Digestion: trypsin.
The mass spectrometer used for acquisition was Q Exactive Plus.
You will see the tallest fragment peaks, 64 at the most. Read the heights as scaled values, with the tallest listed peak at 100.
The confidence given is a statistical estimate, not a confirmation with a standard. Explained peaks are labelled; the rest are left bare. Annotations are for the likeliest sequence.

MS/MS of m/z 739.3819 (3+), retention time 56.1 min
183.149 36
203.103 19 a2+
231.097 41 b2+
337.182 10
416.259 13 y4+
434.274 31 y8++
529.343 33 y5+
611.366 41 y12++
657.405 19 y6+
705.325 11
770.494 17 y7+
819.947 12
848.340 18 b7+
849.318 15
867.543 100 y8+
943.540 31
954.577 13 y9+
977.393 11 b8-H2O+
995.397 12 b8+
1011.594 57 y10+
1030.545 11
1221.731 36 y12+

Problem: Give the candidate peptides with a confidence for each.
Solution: TEVEEMEFPLGSPLQLAVAR - 0.99

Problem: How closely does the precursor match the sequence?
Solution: A theoretical m/z of 739.3804 puts the error at +2.0 ppm.

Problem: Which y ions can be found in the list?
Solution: y4, y5, y6, y7, y8, y9, y10 and y12.

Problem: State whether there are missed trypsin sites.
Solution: No missed sites.

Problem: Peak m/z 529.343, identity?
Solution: Ion y5+ is the peak at m/z 529.343: the last 5 residues (LAVAR), charge 1+.